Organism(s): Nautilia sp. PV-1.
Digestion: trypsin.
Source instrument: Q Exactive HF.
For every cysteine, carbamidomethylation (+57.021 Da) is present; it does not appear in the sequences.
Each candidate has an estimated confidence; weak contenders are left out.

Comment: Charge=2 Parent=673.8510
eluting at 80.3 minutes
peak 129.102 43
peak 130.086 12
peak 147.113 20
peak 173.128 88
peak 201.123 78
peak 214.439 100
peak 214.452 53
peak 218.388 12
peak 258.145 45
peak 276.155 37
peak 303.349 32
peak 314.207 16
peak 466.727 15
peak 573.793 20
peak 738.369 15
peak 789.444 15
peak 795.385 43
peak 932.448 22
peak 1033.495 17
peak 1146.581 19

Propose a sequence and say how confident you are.
SILTHGFTVDEK
Estimated confidence: 99%

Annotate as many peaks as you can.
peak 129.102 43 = y1-H2O
peak 130.086 12 = y1-NH3
peak 147.113 20 = y1
peak 173.128 88 = a2
peak 201.123 78 = b2
peak 214.439 100 = ?
peak 214.452 53 = ?
peak 218.388 12 = ?
peak 258.145 45 = y2-H2O
peak 276.155 37 = y2
peak 303.349 32 = ?
peak 314.207 16 = b3
peak 466.727 15 = y8²⁺
peak 573.793 20 = y10²⁺
peak 738.369 15 = y6
peak 789.444 15 = ?
peak 795.385 43 = y7
peak 932.448 22 = y8
peak 1033.495 17 = y9
peak 1146.581 19 = y10